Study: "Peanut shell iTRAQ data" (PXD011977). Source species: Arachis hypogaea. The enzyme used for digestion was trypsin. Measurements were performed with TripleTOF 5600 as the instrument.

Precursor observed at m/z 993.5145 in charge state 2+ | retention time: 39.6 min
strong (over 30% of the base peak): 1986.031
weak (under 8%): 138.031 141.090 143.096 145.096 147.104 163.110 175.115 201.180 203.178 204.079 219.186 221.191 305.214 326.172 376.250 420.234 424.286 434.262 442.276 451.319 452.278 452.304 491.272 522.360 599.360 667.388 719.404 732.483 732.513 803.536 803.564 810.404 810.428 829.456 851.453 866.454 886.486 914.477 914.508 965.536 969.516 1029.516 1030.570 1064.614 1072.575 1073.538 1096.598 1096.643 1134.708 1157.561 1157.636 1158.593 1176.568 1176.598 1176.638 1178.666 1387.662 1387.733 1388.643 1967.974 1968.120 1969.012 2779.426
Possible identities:
- (itraq8)-FFTEQDYNTFITR, 0.90
Matched intensity: 12%; Bonds covered: 6 of 12; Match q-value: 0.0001; Measured neutral mass: 1985.014 Da; Residues the ladder does not order: T3-E4, Y7-T12
Fragment matches: [(452.278, "b1"), (175.115, "y1"), (914.477, "y7"), (1387.662, "y11"), (305.214, "intact tag"), (424.286, "a1"), (599.360, "b2"), (1157.561, "y9"), (829.456, "b4"), (1029.516, "y8")]